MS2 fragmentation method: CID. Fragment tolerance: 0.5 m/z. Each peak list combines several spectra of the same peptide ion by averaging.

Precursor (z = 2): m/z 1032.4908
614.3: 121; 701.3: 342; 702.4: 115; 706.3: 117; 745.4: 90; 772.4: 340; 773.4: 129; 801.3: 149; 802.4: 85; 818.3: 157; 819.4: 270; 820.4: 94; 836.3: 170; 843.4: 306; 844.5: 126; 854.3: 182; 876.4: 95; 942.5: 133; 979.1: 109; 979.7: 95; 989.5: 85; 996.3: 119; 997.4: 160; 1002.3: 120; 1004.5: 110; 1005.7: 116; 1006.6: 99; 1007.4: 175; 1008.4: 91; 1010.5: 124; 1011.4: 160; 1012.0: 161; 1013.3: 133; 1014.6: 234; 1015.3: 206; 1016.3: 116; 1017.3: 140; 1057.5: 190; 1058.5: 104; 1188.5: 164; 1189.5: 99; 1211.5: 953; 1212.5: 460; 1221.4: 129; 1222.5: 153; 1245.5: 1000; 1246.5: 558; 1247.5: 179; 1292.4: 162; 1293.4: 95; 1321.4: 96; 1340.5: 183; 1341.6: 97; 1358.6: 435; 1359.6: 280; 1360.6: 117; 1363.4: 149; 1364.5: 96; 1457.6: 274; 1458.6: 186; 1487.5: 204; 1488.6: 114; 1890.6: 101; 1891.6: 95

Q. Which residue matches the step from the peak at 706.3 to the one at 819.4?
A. The residue matching the gap of 113.1 is leucine or isoleucine (L/I), residue mass 113.1.

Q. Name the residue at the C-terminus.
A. R, arginine.

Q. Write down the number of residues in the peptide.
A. Length: 19 residues.

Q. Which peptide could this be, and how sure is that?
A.
1. AGYTDVVIGMDVAASEFYR (0.99)

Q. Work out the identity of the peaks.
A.
- y4, 614.3
- y5, 701.3
- y5 iso1, 702.4
- b7, 706.3
- y6, 772.4
- y6 iso1, 773.4
- b8-H2O, 801.3
- b8-H2O iso1, 802.4
- b8, 819.4
- b8 iso1, 820.4
- y15²⁺, 836.3
- y7, 843.4
- y7 iso1, 844.5
- b9, 876.4
- y8, 942.5
- b10-H2O, 989.5
- b10, 1007.4
- b10 iso1, 1008.4
- y9, 1057.5
- y9 iso1, 1058.5
- y10, 1188.5
- y10 iso1, 1189.5
- b12, 1221.4
- y11, 1245.5
- y11 iso1, 1246.5
- y12, 1358.6
- y12 iso1, 1359.6
- y13, 1457.6
- y13 iso1, 1458.6

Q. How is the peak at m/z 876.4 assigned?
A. The signal at m/z 876.4 corresponds to b9, namely the first 9 residues (AGYTDVVIG), charge 1+.

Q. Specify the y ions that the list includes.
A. y4, y5, y6, y7, y8, y9, y10, y11, y12, y13 and y15.

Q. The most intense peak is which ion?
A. That peak, m/z 1245.5, is y11: the last 11 residues (GMDVAASEFYR), charge 1+.